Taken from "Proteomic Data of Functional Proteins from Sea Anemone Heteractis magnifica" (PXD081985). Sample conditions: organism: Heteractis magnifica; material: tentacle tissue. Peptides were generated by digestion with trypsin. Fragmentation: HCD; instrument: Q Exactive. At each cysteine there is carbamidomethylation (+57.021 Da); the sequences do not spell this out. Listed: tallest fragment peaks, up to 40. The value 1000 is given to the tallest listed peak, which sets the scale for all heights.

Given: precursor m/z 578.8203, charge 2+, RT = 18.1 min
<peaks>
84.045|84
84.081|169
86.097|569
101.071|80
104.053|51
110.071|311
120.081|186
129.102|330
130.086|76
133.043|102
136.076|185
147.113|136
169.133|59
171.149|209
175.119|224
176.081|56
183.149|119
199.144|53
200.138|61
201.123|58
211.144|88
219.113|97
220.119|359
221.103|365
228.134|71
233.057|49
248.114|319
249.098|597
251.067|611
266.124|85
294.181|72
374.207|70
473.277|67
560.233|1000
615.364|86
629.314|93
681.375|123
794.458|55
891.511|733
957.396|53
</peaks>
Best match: QHPLYVIMR
Reliability: 0.99
Modifications: none; Chemical formula: C53H85N15O12S; Share of listed intensity explained: 46%; Cleavages seen: 4 of 8; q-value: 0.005; Termini: one end was not made by the enzyme; Order not fixed by the main ion series: Q1-H2, Y5-M8
Fragment annotation:
175.12 → y1
681.38 → y5
794.46 → y6
891.51 → y7
266.12 → b2
248.11 → b2-H2O
249.10 → b2-NH3
101.07 → a1
183.15 → internal PL-CO
211.14 → internal PL
374.21 → internal PLY
473.28 → internal PLYV
84.05 → imm(Q-NH3)
86.10 → imm(L/I)
104.05 → imm(M)
110.07 → imm(H)
136.08 → imm(Y)